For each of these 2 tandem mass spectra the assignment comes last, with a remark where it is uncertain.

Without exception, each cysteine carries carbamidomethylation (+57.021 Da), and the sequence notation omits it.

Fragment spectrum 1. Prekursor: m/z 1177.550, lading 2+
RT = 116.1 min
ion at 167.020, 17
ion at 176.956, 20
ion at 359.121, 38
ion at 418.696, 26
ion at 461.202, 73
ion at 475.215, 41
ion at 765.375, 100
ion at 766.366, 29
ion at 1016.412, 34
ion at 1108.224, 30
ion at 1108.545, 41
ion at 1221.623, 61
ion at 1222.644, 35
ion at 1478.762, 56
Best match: EDNIEM(+15.99)QGTVLETLPNTMFR 90%
Monoisotopic mass: 2353.0930 Da
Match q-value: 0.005
Order not fixed by the main ion series: E1-N3, I4-Q7, G8-V10, E12-L14, P15-R20
Assigned peaks: {"b3": 359.121, "y6": 765.375, "b9-18": 1016.412, "y9": 1108.545, "y10": 1221.623, "y13": 1478.762}

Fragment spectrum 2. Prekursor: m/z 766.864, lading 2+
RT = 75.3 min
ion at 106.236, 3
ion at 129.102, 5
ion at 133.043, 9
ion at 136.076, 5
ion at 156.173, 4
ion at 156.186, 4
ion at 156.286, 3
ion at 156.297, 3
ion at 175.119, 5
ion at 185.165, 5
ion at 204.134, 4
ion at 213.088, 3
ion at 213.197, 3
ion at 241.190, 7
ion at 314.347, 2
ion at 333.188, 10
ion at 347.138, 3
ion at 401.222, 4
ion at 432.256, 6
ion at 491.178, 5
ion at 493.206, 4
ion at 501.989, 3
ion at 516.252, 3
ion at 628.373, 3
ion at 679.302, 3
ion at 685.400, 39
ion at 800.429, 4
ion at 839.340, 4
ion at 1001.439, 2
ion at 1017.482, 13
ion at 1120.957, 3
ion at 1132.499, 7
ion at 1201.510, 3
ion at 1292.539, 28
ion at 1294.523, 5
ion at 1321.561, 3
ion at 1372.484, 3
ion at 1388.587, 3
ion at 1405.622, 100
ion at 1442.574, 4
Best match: unidentified

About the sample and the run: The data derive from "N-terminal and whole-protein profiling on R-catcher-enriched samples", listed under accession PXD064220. Proteins were proteolysed with trypsin. The fragmentation method was HCD, and the measurements were made on Q Exactive.